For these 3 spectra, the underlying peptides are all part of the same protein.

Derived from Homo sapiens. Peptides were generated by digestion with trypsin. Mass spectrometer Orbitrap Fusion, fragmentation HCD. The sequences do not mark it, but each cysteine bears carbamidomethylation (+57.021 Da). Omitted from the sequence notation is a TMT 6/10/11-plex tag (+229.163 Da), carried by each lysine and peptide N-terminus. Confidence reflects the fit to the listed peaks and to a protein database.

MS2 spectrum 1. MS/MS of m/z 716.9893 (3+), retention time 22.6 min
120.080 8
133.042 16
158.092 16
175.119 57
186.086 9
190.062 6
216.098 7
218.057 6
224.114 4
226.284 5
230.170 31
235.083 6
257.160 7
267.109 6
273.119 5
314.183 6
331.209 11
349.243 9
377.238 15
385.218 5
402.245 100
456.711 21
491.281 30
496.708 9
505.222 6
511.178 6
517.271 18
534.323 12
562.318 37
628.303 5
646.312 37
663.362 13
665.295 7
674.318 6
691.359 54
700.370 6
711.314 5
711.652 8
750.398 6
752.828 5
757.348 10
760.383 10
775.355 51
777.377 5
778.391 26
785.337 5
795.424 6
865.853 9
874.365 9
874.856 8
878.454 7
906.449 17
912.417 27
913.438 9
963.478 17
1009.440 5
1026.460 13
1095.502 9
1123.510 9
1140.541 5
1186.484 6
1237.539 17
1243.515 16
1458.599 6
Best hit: FNAESQGCNHEEDAGVR (prob. 0.99)
What each peak is: 120.080: imm. F; 133.042: imm. C(cam); 158.092: y1-NH3; 175.119: y1; 186.086: int(NA); 216.098: int(SQ); 218.057: int(GC); 230.170: cleaved tag; 257.160: y2-NH3; 267.109: int(HE); 273.119: int(SQG); 314.183: y3-NH3; 331.209: y3; 349.243: a1; 377.238: b1; 385.218: y4-NH3; 402.245: y4; 456.711: y8^2+; 491.281: b2; 505.222: y9-NH3^2+; 511.178: int(HEED); 517.271: y5; 534.323: a3; 562.318: b3; 628.303: y6-H2O; 646.312: y6; 663.362: a4; 691.359: b4; 711.314: precursor-NH3^3+; 711.652: precursor-NH3^3+ 13C; 750.398: a5; 757.348: y7-H2O; 760.383: b5-H2O; 775.355: y7; 778.391: b5; 865.853: b13-NH3^2+; 874.365: b13^2+; 878.454: a6; 906.449: b6; 912.417: y8; 963.478: b7; 1009.440: y9-NH3; 1026.460: y9; 1095.502: a8; 1123.510: b8; 1186.484: y10; 1237.539: b9; 1243.515: y11; 1458.599: y13

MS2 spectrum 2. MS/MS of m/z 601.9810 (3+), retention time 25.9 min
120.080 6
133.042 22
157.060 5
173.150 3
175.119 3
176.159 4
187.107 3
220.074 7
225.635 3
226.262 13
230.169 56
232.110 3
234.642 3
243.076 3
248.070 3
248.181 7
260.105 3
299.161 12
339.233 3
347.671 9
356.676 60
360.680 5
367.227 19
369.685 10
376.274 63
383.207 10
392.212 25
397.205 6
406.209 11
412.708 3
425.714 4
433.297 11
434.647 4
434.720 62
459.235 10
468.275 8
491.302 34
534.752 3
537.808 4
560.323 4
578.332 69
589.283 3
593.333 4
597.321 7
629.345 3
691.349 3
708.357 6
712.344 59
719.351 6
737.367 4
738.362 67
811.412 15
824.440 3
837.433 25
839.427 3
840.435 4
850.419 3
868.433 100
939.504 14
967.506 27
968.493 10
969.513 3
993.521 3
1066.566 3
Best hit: HTEDVGVVCSDK (prob. 0.99)
What each peak is: 133.042: imm. C(cam); 220.074: int(CS-CO); 225.635: b2-H2O^2+; 230.169: cleaved tag; 232.110: int(VC-CO); 234.642: b2^2+; 248.070: int(CS); 260.105: int(VC); 299.161: b3^2+; 339.233: a1; 347.671: b4-H2O^2+; 356.676: b4^2+; 360.680: y4-H2O^2+; 367.227: b1; 369.685: y4^2+; 376.274: y1; 397.205: b5-H2O^2+; 406.209: b5^2+; 425.714: b6-H2O^2+; 434.720: b6^2+; 468.275: b2; 491.302: y2; 560.323: y3-H2O; 578.332: y3; 597.321: b3; 712.344: b4; 719.351: y11^2+; 738.362: y4; 811.412: b5; 837.433: y5; 840.435: a6; 850.419: b6-H2O; 868.433: b6; 939.504: a7; 967.506: b7; 993.521: y7; 1066.566: b8

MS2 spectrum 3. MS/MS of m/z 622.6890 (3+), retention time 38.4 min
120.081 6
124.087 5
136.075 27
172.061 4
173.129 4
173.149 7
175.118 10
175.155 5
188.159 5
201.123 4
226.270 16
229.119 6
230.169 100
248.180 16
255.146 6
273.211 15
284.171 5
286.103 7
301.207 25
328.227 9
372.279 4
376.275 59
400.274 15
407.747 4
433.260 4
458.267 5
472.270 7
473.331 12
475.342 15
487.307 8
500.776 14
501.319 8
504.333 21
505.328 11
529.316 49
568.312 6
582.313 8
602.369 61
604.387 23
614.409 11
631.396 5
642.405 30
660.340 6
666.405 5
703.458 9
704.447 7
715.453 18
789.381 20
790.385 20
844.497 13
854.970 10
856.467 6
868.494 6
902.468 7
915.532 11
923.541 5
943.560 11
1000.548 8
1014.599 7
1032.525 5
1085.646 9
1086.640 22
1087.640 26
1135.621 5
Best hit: RTPVMEGYVEVK (prob. 0.99)
What each peak is: 136.075: imm. Y; 230.169: cleaved tag; 284.171: b3-NH3^2+; 376.275: y1; 407.747: b5^2+; 472.270: b6^2+; 475.342: y2; 500.776: b7^2+; 582.313: b8^2+; 604.387: y3; 666.405: b4-NH3; 703.458: y4; 923.541: y6; 1000.548: b7

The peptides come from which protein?
Lysyl oxidase homolog 2 (LOXL2, Q9Y4K0).

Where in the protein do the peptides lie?
HTEDVGVVCSDK (150-161), RTPVMEGYVEVK (198-209), FNAESQGCNHEEDAGVR (407-423).

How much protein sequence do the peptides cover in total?
They account for 41 of the protein's 774 residues (5%).